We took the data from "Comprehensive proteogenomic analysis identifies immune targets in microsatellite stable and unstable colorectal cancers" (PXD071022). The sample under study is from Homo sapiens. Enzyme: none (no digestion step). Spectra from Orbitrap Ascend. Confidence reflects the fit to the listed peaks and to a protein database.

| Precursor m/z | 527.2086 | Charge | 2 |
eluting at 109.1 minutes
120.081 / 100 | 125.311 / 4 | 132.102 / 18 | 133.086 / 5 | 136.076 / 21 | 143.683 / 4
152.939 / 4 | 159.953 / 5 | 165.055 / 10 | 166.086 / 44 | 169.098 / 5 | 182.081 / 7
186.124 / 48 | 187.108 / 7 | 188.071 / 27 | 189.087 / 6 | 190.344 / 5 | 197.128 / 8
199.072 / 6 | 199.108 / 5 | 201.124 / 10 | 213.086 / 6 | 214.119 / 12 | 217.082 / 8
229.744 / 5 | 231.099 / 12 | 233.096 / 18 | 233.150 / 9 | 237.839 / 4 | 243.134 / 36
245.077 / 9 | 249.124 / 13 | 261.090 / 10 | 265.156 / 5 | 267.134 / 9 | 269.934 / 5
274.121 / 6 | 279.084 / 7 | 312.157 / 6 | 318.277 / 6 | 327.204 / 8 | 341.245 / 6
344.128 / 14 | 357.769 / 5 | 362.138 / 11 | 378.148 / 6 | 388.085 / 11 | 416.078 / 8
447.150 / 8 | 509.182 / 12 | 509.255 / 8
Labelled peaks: y1 166.09; y2 267.13; b2 261.09; b3 362.14; y2-H2O 249.12; b3-H2O 344.13; a2 233.10; imm. F 120.08
Match: METM[Oxidation]MFTF
Match confidence: 0.65
Alternative assignments: METMM[Oxidation]FTF [0.30]
The site of the modification is ambiguous.
Protein: Protein S100-A10 (S100A10, P60903)
Position in protein: 9-16